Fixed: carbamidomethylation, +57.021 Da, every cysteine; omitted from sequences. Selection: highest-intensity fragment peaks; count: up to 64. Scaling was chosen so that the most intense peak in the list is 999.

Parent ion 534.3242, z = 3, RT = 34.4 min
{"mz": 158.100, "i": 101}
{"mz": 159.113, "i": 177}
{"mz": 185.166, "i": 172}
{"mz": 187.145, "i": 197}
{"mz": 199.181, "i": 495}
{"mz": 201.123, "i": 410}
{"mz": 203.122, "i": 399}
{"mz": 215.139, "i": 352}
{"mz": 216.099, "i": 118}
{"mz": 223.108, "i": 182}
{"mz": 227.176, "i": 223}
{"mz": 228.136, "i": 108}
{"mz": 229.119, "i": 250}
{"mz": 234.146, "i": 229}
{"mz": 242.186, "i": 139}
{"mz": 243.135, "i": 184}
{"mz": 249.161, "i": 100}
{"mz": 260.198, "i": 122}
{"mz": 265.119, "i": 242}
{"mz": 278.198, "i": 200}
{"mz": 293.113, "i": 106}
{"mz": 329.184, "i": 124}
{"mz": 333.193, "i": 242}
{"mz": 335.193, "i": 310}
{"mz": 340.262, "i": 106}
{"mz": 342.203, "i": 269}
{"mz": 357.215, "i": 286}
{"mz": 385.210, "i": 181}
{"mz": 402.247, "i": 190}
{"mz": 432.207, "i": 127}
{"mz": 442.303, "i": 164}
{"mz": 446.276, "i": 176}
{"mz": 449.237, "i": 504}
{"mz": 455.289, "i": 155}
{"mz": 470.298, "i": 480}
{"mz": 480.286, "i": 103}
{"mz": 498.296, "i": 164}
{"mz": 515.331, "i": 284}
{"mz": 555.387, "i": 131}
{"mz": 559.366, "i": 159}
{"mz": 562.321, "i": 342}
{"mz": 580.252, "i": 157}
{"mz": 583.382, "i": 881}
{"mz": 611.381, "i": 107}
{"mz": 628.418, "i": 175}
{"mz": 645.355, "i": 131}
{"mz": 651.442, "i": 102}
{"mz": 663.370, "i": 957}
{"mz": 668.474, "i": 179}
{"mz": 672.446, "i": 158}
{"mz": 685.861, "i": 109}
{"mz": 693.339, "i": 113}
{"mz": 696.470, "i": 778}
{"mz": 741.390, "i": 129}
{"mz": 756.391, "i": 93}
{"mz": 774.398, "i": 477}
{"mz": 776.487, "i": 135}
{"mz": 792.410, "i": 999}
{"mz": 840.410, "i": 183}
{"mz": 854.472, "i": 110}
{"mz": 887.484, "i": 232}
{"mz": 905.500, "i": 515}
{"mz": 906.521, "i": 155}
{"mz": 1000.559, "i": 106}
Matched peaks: y2 +SK (234.146); y3 +T (335.193); y4 +N (449.237); y5 +L (562.321); y6 +T (663.370); y7 +E (792.410); y8 +L (905.500); b2 +LK (242.186); b3 +D (357.215); b4 +I (470.298); b5 +I (583.382); b6 +L (696.470); y4-NH3 (432.207); y6-H2O (645.355); y7-H2O (774.398); y8-H2O (887.484); y9-H2O (1000.559); a4 (442.303); a5 (555.387); a6 (668.474); int TL-CO (187.145); int II-CO (199.181); int DI-CO (201.123); int TL (215.139); int NT (216.099); int II (227.176); int LN (228.136); int DI (229.119); int LE (243.135); int TLN (329.184); int IIL (340.262); int DII (342.203); int DIIL (455.289)
Possible identities:
1. LKDIILLETLNTSK (99%)
Monoisotopic mass: 1599.9447 Da; Error: +3.8 ppm; Explained intensity: 69%

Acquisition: Sample details: organism: Plasmodium falciparum; strain: NF54; extract: streptavidin pull-down of biotinylated proteins; method: nanoLC-MS/MS Orbitrap Exploris 480 DDA positive mode. The protein sample was treated with trypsin for digestion. Fragmentation | HCD.